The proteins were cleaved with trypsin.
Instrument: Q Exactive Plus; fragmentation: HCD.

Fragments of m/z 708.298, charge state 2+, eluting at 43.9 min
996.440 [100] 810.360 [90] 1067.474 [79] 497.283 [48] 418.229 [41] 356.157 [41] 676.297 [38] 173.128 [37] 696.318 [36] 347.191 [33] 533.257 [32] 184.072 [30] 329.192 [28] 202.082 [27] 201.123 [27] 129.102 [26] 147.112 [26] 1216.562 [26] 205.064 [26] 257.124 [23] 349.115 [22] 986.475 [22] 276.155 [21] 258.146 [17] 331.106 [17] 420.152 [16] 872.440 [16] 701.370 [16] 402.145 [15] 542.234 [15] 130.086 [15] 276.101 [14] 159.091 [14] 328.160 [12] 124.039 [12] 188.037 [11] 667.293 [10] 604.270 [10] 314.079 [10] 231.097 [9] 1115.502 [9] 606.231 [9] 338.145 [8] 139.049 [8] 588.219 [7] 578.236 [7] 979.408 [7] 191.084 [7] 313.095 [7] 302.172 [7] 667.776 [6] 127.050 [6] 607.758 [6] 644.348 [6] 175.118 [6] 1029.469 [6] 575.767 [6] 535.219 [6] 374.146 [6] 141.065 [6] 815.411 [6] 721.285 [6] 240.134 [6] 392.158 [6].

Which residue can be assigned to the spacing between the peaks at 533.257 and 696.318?
The spacing comes out at 163.061. That corresponds to tyrosine (Y), residue mass 163.063.

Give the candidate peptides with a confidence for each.
GSGM(ox)AWNYDAAEK
Probability: 99%

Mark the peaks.
y8 at 996.440 | y7 at 810.360 | y9 at 1067.474 | y4 at 418.229 | b5-CH4SO at 356.157 | prec-CH4SO²⁺ at 676.297 | y6 at 696.318 | y3 at 347.191 | y5 at 533.257 | b3-H2O at 184.072 | b3 at 202.082 | y1-H2O at 129.102 | y1 at 147.112 | internal GM(ox) at 205.064 | b4 at 349.115 | y2 at 276.155 | y2-H2O at 258.146 | b4-H2O at 331.106 | b5 at 420.152 | b5-H2O at 402.145 | b6-CH4SO at 542.234 | y1-NH3 at 130.086 | internal GM(ox)A at 276.101 | immonium W at 159.091 | b6 at 606.231 | b6-H2O at 588.219 | a6 at 578.236 | y8-NH3 at 979.408 | b2-H2O at 127.050 | y10²⁺ at 607.758 | a5 at 392.158
Probably mixed in: TVTENGNGFPAPGR (2+, m/z 708.85): y1 at 175.118 | b2 at 201.123 | b3 at 302.172 | y3 at 329.192 | y5 at 497.283 | y6 at 644.348 | y7 at 701.370 | y8 at 815.411 | y9 at 872.440 | y10 at 986.475 | y12 at 1216.562